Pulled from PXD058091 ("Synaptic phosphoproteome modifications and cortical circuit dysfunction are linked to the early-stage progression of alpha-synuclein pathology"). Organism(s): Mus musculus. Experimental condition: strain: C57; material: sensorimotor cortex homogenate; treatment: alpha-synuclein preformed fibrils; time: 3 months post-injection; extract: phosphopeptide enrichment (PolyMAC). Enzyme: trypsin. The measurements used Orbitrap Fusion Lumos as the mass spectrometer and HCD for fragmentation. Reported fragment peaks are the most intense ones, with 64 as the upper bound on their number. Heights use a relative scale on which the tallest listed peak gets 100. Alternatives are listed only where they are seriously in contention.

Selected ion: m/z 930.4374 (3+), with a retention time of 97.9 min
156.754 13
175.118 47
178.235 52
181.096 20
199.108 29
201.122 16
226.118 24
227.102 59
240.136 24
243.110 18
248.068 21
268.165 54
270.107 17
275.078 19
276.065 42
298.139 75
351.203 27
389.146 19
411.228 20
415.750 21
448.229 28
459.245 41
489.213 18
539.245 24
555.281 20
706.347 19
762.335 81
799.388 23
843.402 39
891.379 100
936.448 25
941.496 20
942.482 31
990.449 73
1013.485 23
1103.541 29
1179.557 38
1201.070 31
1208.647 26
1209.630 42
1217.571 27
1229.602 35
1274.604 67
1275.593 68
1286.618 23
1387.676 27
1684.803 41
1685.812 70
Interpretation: unassigned